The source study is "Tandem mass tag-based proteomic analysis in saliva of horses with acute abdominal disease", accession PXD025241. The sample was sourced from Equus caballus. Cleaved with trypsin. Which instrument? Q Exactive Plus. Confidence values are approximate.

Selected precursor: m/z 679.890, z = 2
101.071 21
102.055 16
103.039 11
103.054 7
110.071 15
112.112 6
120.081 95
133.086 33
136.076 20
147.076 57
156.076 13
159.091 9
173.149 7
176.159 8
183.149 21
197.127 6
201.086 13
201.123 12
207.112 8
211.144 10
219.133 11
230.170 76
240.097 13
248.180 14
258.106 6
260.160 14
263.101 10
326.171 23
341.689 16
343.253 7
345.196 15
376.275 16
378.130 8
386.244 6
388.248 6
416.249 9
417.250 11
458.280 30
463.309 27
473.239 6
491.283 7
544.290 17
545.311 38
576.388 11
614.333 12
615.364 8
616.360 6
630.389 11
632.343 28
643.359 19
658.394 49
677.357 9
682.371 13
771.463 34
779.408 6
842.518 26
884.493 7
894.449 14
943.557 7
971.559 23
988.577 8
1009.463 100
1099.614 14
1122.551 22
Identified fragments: 147.076 y1; 260.160 y2; 343.253 b1; 458.280 b2; 545.311 b3; 658.394 b4; 842.518 b6; 971.559 b7; 1099.614 b8; 943.557 a7; 101.071 imm Q; 102.055 imm E; 230.170 whole tag
Candidates, best first:
#1 [+229.1629]-LDSLLAEQLQ: 99%
Calculated mass: 1357.7656 Da; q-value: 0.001; Protein: Fc gamma binding protein (FCGBP, A0A3Q2I7S8); Residues: 754-763; Protein's organism: Equus caballus; Cleavage: one end was not made by the enzyme; Order not fixed by the main ion series: L5-A6